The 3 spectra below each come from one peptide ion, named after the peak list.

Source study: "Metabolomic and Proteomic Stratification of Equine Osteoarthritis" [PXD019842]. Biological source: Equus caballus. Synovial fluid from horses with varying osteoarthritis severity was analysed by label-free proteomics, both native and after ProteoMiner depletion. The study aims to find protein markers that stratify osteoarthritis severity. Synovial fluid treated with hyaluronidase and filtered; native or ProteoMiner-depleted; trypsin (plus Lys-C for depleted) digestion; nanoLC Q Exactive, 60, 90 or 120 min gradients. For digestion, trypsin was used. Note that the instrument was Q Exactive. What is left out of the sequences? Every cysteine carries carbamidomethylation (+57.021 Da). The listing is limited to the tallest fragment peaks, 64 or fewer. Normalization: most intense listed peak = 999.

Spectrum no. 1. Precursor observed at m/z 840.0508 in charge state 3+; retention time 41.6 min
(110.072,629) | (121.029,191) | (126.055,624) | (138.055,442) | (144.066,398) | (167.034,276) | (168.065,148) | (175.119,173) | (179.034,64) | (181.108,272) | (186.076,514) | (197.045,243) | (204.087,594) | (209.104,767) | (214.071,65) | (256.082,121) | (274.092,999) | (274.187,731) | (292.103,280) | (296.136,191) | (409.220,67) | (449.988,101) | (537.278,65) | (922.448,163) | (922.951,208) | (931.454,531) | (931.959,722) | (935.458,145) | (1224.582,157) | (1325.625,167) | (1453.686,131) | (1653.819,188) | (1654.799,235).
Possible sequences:
- HASLQTTSTGSGPFTDVR, carrying O-linked sugar of composition HexNAc1Hex1NeuAc1 (+656.228 Da) at an undetermined site: very likely
Identified fragments: 110.072 imm. H, 138.055 HexNAc fragment oxonium, 144.066 HexNAc fragment oxonium, 168.065 HexNAc-2H2O oxonium, 175.119 y1, 181.108 a2, 186.076 HexNAc-H2O oxonium, 204.087 HexNAc oxonium, 209.104 b2, 274.092 NeuAc-H2O oxonium, 274.187 y2, 292.103 NeuAc oxonium, 296.136 b3, 409.220 b4, 537.278 b5, 931.454 Y0++, 931.959 Y0++ iso1, 935.458 y9, 1224.582 y12, 1325.625 y13, 1453.686 y14, 1653.819 y16

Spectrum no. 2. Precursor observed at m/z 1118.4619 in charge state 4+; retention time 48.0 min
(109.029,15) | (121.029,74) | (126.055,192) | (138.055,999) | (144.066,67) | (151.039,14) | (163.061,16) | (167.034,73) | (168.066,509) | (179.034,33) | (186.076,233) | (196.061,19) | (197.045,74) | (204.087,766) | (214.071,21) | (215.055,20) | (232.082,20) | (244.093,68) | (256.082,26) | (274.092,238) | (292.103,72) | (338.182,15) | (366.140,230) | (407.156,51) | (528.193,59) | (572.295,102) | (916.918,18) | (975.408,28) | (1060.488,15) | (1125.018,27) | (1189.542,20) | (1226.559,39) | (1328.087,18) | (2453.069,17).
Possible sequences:
- DQYITPENVTIQCDPHYR, glycosylated (about 2222 Da of glycan, composition uncertain): very likely
Identified fragments: 138.055 HexNAc fragment oxonium, 144.066 HexNAc fragment oxonium, 168.066 HexNAc-2H2O oxonium, 186.076 HexNAc-H2O oxonium, 204.087 HexNAc oxonium, 244.093 b2, 274.092 NeuAc-H2O oxonium, 292.103 NeuAc oxonium, 338.182 y2, 366.140 HexHexNAc oxonium, 407.156 b3, 528.193 Hex2HexNAc oxonium, 572.295 y4, 975.408 y7, 1060.488 b9, 1125.018 Y0++, 1189.542 y9, 1226.559 Y1++, 1328.087 Y2++

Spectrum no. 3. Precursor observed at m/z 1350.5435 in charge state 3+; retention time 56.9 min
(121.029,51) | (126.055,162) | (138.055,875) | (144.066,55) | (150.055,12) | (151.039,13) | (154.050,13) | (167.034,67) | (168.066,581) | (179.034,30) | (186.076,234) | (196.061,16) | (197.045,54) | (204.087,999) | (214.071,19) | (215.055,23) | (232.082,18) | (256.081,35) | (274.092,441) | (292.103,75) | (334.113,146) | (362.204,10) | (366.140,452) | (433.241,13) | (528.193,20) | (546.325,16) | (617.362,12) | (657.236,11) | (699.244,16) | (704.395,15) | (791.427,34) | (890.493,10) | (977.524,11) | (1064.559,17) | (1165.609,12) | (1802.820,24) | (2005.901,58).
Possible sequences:
- DFN[Glycan:HexNAc5Hex4NeuAc2]CTTSSVSSALANTK at M+1: very likely
Chemical formula: C159H258N28O91S
Source protein: Histidine-rich glycoprotein (hrg, A0A915VF08)
Order not fixed by the main ion series: D1-T5, N15-K17
Identified fragments: 138.055 HexNAc fragment oxonium, 144.066 HexNAc fragment oxonium, 168.066 HexNAc-2H2O oxonium, 186.076 HexNAc-H2O oxonium, 204.087 HexNAc oxonium, 274.092 NeuAc-H2O oxonium, 292.103 NeuAc oxonium, 362.204 y3, 366.140 HexHexNAc oxonium, 433.241 y4, 528.193 Hex2HexNAc oxonium, 546.325 y5, 617.362 y6, 657.236 HexHexNAcNeuAc oxonium, 704.395 y7, 791.427 y8, 890.493 y9, 977.524 y10, 1064.559 y11, 1165.609 y12, 1802.820 Y0, 2005.901 Y1